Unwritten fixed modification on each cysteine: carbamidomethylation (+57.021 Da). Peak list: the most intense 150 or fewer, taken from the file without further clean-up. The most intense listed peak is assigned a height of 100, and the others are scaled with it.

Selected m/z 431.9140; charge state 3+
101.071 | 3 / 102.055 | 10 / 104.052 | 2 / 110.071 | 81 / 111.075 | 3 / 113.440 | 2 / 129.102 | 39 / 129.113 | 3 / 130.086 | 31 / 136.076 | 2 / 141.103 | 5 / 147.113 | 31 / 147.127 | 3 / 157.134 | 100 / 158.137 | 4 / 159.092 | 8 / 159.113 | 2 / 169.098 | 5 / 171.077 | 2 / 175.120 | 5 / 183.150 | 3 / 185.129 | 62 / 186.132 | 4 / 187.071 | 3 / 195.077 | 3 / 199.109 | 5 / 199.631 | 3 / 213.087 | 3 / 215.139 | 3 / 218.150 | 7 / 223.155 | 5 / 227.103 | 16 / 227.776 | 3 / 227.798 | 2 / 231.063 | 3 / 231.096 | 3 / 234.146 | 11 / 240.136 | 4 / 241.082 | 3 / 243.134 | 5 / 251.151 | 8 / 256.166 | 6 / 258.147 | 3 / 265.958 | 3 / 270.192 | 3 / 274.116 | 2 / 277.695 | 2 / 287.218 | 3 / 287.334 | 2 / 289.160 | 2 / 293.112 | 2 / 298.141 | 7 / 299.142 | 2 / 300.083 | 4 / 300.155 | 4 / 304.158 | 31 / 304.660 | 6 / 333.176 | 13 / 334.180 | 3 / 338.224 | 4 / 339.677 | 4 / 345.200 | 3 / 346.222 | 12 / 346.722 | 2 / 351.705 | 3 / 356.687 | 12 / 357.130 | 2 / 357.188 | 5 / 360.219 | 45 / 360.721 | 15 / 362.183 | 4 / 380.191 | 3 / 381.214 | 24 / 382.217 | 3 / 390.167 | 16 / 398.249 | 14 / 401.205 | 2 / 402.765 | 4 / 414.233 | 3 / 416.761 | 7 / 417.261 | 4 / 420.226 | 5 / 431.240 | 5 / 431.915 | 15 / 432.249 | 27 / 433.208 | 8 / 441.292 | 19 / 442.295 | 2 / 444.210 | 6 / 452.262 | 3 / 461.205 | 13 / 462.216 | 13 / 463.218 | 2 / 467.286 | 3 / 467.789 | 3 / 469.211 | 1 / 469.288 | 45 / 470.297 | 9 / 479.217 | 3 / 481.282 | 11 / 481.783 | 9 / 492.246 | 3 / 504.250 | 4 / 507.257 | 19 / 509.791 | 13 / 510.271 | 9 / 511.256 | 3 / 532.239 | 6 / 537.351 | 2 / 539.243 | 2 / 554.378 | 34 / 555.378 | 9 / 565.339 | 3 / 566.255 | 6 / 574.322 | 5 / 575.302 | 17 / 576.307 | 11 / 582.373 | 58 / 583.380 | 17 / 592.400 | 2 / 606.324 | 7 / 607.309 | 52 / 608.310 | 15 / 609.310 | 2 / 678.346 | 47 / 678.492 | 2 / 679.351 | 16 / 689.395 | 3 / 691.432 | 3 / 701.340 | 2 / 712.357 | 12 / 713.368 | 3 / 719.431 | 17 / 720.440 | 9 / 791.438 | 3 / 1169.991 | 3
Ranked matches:
#1 RLQAIHLEGEK [0.99]
Modifications: none
Error: +0.1 ppm
Explained intensity: 48%
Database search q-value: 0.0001
Organism: Mus musculus
Neutral mass: 1292.720 Da
Ions assigned: 110.071 imm(H), 582.373 b5, 360.219 b6^2, 469.288 b4, 129.102 y1-H2O, 554.378 a5, 130.086 y1-NH3, 147.113 y1, 441.292 a4, 719.431 b6, 575.302 y5, 583.380 b5 M+1, 431.915 prec^3, 360.721 b6^2 M+1, 398.249 b3, 462.216 y4, 333.176 y3, 509.791 b9^2, 356.687 y6^2, 712.357 y6, 576.307 y5 M+1, 481.282 b8^2, 102.055 imm(E), 481.783 b8^2 M+1, 555.378 a5 M+1, 720.440 b6 M+1, 416.761 b7^2, 444.210 y4-H2O, 357.188 y6^2 M+1, 300.155 internal LEG, 417.261 b7^2 M+1, 362.183 internal HLE-H2O, 258.147 y2-H2O, 565.339 b5-NH3, 691.432 a6, 111.075 imm(H) M+1, 334.180 y3 M+1, 270.192 b2, 452.262 b4-NH3, 380.191 internal HLE, 101.071 imm(Q), 351.705 b6-NH3^2, 199.631 b3^2, 129.113 a1, 442.295 a4 M+1, 463.218 y4 M+1
Looks chimeric with: ALAPEYAK [z=2] - 185.129 b2, 218.150 y2, 256.166 b3, 381.214 y3, 607.309 y5, 678.346 y6

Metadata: The origin of the sample is Mus musculus. Study of the PWK/PhJ mouse as a model of diet-induced steatohepatitis with cardiac dysfunction. Male and female mice housed at thermoneutral or room temperature were fed chow or Western diet, and liver and heart tissues were profiled by label-free proteomics. Conditions of this sample: strain: PWK/PhJ; material: heart. Proteins were cut into peptides with trypsin. Precursors were fragmented using HCD; instrument: Orbitrap Exploris 480.